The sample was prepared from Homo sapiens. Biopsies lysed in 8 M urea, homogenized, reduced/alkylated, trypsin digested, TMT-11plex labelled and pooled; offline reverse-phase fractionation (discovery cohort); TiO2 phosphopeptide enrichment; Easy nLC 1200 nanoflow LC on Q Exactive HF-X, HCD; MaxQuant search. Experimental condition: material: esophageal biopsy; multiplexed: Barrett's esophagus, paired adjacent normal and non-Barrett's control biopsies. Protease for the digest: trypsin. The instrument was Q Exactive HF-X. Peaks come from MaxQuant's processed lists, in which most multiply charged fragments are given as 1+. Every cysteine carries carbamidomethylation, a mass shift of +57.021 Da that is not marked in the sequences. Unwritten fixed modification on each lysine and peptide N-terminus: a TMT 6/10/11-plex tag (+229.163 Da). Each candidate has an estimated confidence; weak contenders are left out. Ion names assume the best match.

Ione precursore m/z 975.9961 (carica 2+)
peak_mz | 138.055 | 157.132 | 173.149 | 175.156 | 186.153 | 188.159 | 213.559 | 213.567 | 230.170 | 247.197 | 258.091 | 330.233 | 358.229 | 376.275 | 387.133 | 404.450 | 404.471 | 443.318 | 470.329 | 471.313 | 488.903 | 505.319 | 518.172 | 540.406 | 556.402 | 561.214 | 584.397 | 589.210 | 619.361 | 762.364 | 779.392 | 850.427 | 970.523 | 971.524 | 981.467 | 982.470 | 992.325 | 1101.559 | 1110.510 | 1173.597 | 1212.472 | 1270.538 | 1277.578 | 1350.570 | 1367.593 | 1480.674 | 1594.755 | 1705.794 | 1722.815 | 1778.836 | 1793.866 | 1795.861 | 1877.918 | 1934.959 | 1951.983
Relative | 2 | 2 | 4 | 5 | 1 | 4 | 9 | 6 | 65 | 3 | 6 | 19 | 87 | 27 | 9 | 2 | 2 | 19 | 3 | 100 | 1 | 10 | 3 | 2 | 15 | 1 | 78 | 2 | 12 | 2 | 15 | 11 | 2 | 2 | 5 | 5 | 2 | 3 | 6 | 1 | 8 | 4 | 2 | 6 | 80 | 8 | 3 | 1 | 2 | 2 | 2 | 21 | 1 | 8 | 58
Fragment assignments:
376.28 → y1+ +K
505.32 → y2+ +E
619.36 → y3+ +N
779.39 → y4+ +C
850.43 → y5+ +A
981.47 → y6+ +M
1110.51 → y7+ +E
1270.54 → y8+ +C
1367.59 → y9+ +P
1480.67 → y10+ +L
358.23 → b1+ +Q
471.31 → b2+ +L
584.40 → b3+ +L
970.52 → b6+ +PCE
1101.56 → b7+ +M
762.36 → y4-NH3+
1350.57 → y9-NH3+
330.23 → a1+
443.32 → a2+
556.40 → a3+
258.09 → internal PC
387.13 → internal PCE
518.17 → internal PCEM
589.21 → internal PCEMA
230.17 → intact tag
971.52 → b6+ iso1
982.47 → y6+ iso1
Best candidate: QLLPCEMACNEK [near certain]
Theoretical neutral mass: 1949.9779 Da; Share of listed intensity explained: 79%; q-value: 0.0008; From protein: N-acetylneuraminate-9-phosphate synthase (NANS, Q9NR45); Location: 279-290; Neutral mass: 1949.978 Da; Order not shown by the fragments: none